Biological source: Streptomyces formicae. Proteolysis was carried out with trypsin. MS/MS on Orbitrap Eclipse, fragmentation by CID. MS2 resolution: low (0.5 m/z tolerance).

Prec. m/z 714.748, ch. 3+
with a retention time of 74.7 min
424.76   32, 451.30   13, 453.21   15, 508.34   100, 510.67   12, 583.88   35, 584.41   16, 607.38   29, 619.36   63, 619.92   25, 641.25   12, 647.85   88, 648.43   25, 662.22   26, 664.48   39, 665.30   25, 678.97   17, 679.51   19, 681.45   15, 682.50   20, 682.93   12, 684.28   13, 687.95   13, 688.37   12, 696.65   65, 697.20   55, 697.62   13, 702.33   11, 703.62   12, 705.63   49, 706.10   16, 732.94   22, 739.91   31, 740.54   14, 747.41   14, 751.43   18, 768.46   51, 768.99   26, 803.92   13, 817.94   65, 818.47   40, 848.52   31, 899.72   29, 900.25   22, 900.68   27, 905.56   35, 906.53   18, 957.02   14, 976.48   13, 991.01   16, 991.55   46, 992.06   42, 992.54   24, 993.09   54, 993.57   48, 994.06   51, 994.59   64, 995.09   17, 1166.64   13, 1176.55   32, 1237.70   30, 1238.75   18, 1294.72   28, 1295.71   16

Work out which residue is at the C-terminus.
It is lysine (K).

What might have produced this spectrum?
[TMTpro]-RPGGSFIFAGPSGVGK[TMTpro] (prob. 99%)

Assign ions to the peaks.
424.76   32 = y(6)(2+), 451.30   13 = y(1), 453.21   15 = unassigned, 508.34   100 = y(2), 510.67   12 = unassigned, 583.88   35 = b(8)(2+), 584.41   16 = unassigned, 607.38   29 = y(3), 619.36   63 = b(9)(2+) or y(10)(2+), 619.92   25 = unassigned, 641.25   12 = unassigned, 647.85   88 = b(10)(2+), 648.43   25 = unassigned, 662.22   26 = unassigned, 664.48   39 = y(4), 665.30   25 = unassigned, 678.97   17 = unassigned, 679.51   19 = unassigned, 681.45   15 = unassigned, 682.50   20 = unassigned, 682.93   12 = unassigned, 684.28   13 = unassigned, 687.95   13 = unassigned, 688.37   12 = unassigned, 696.65   65 = b(11)(2+), 697.20   55 = unassigned, 697.62   13 = unassigned, 702.33   11 = unassigned, 703.62   12 = unassigned, 705.63   49 = unassigned, 706.10   16 = unassigned, 732.94   22 = unassigned, 739.91   31 = b(12)(2+), 740.54   14 = unassigned, 747.41   14 = unassigned, 751.43   18 = y(5), 768.46   51 = b(13)(2+), 768.99   26 = unassigned, 803.92   13 = unassigned, 817.94   65 = b(14)(2+), 818.47   40 = unassigned, 848.52   31 = y(6), 899.72   29 = unassigned, 900.25   22 = unassigned, 900.68   27 = unassigned, 905.56   35 = y(7), 906.53   18 = unassigned, 957.02   14 = unassigned, 976.48   13 = y(8), 991.01   16 = unassigned, 991.55   46 = unassigned, 992.06   42 = unassigned, 992.54   24 = unassigned, 993.09   54 = unassigned, 993.57   48 = unassigned, 994.06   51 = unassigned, 994.59   64 = unassigned, 995.09   17 = unassigned, 1166.64   13 = b(8), 1176.55   32 = unassigned, 1237.70   30 = b(9), 1238.75   18 = b(9) M+1, 1294.72   28 = b(10), 1295.71   16 = b(10) M+1

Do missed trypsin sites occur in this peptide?
No missed cleavages.

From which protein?
ATP-dependent Clp protease ATP-binding subunit (J4032_02715, A0ABY3WDC2), residues 541 to 556; number of other genes with the same peptide: 1.

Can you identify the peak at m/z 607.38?
mz=607.38; ion=y(3); description=the last 3 residues (VGK), charge 1+